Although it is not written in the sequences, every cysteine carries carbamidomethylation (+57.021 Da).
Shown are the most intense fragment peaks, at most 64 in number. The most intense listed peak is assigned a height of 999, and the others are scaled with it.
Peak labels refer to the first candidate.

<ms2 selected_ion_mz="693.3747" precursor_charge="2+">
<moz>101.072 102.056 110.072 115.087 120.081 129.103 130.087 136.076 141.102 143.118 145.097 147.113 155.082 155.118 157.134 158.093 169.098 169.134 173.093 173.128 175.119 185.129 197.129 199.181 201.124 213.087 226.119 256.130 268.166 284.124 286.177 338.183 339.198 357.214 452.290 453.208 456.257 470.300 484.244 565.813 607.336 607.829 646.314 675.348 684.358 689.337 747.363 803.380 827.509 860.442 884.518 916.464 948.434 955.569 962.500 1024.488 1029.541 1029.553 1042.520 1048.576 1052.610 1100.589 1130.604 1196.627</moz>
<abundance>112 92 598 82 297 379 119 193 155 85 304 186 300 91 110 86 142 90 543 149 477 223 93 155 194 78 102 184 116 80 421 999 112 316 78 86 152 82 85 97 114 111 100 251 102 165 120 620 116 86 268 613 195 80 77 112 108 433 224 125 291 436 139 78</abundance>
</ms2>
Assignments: y(1) +R (175.119), y(2) +Y (338.183), y(3) +D (453.208), y(5) +HV (689.337), y(6) +N (803.380), y(7) +I (916.464), y(8) +L (1029.553), y(9) +A (1100.589), y(10)++ +L (607.336), b(2) +TA (173.093), b(3) +L (286.177), b(4) +A (357.214), b(5) +L (470.300), b(10) (1048.576), y(1)-NH3 (158.093), b(2)-H2O (155.082), b(3)-H2O (268.166), b(5)-H2O (452.290), a(2) (145.097), internal-AL-CO (157.134), internal-AL (185.129), imm(H) (110.072), imm(Y) (136.076)
Interpretation: TALALINHVDYR 0.90
Modified residues: none
Formula: C62H100N18O18
Theoretical neutral mass: 1384.7463 Da
Precursor mass error: -8.3 ppm
Matched intensity: 56%
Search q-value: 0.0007
Protein match: Kynureninase (kynU, A0ABY3Z4V7)
Precursor neutral mass: 1384.735 Da
Order taken from the database: T1-A2, H8-V9

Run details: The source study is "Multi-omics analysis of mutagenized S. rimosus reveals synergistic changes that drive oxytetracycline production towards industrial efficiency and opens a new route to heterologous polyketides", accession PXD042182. Sample source (organism): Streptomyces rimosus subsp. rimosus. Conditions of this sample: material: cells. The protein sample was treated with trypsin for digestion. Acquisition instrument: Q Exactive HF. The software merged each recognised isotope cluster into one peak at charge 1.